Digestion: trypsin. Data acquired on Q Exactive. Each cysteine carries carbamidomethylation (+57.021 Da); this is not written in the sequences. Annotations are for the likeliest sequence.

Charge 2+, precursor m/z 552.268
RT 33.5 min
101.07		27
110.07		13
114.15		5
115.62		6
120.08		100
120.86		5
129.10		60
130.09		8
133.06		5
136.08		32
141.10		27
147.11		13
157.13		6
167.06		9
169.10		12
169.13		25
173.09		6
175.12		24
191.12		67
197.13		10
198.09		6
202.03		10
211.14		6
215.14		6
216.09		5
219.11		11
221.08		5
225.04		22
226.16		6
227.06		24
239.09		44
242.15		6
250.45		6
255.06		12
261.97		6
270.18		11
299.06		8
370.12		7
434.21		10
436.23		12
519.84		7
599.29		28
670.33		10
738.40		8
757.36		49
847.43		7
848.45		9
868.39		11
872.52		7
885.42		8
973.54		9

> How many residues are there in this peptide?
The peptide has 9 residues.

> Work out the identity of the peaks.
y1 +R (175.12) | y3 +FN (436.23) | y4 +Y (599.29) | y5 +A (670.33) | y6 +S (757.36) | y7 +Q (885.42) | b2 +AF (219.11) | b4 +QS (434.21) | y7-17 (868.39) | a2 (191.12) | Imm-Q (101.07) | Imm-F (120.08) | Imm-Y (136.08)

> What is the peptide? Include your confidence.
AFQSAYFNR
Match confidence: 0.99

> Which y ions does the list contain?
y1, y3, y4, y5, y6 and y7.

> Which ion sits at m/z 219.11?
m/z: 219.11 | Ion: b2 | Description: the first 2 residues (AF), charge 1+